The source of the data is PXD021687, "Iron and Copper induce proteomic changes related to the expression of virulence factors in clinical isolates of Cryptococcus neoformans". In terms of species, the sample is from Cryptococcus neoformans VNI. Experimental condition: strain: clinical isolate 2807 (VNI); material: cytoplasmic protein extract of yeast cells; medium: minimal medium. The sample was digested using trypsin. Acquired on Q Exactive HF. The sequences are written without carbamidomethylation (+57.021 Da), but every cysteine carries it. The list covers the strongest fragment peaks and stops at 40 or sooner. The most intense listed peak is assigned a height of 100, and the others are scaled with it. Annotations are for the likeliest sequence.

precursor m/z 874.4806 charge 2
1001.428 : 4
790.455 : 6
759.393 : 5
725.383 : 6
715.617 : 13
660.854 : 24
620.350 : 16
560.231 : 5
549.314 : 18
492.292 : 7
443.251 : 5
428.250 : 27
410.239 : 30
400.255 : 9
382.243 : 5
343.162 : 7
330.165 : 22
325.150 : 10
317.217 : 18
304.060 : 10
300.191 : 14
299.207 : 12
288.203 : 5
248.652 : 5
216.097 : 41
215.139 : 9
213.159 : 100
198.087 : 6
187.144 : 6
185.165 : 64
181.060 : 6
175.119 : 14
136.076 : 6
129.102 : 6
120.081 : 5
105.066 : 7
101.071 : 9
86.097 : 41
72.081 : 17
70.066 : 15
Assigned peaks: {"213.16": "b2+", "185.17": "a2+", "86.10": "immonium L/I", "216.10": "int SQ", "410.24": "b4-H2O+", "428.25": "b4+", "660.85": "y13++", "549.31": "y5+", "72.08": "immonium V", "620.35": "y6+", "70.07": "immonium P", "300.19": "b3+", "175.12": "y1+", "400.26": "a4+", "101.07": "immonium Q", "492.29": "y4+", "790.46": "y8+", "198.09": "int SQ-H2O", "288.20": "y2+", "759.39": "y15-H2O++", "120.08": "immonium F"}
First choice: LVSQPTFANGLAGGFLR [very strong, 99%]
PTMs: none; Elemental formula: C80H126N22O22; Theoretical neutral mass: 1746.9417 Da; Precursor error: +2.8 ppm; Intensity explained: 75%; Bond coverage: 9 of 16; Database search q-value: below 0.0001; Species: Cryptococcus neoformans; Precursor neutral mass: 1746.947 Da; Order taken from the database: L1-V2, P5-N9, G10-L11, G14-F15